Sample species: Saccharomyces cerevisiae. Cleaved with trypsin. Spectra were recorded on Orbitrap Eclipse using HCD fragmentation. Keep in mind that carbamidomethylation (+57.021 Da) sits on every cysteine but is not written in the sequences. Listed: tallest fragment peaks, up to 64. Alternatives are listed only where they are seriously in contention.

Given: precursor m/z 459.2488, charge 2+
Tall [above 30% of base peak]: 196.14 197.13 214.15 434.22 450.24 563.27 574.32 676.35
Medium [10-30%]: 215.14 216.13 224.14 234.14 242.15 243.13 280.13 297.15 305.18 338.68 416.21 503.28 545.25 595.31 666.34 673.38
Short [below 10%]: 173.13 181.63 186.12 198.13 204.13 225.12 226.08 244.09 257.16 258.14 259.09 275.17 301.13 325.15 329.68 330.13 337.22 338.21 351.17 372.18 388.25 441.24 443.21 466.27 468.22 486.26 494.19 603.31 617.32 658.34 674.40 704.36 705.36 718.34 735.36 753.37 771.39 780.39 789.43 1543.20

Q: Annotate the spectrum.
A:
y_2 +SK	234.14
y_3 +A	305.18
y_4 +E	434.22
y_5 +E	563.27
y_6 +L	676.35
y_6 2+	338.68
y_7 +I	789.43
b_2 +QI	242.15
b_7	771.39
y_2-H2O	216.13
y_4-H2O	416.21
y_5-H2O	545.25
y_6-H2O	658.34
y_6-H2O 2+	329.68
b_2-H2O	224.14
b_2-NH3	225.12
b_3-H2O	337.22
b_3-NH3	338.21
b_4-H2O	466.27
b_5-H2O	595.31
b_6-H2O	666.34
b_7-H2O	753.37
a_2	214.15
precursor-H2O 2+	450.24
internal-LE-CO	215.14
internal-LE	243.13
internal-EE	259.09
internal-EEA	330.13
internal-LEE	372.18
internal-LEEA	443.21

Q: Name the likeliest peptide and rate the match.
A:
1. QILEEASK (near certain)

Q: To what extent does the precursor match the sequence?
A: The calculated m/z equals 459.2506; accordingly, the error equals -3.8 ppm.

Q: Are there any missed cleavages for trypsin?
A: No missed sites.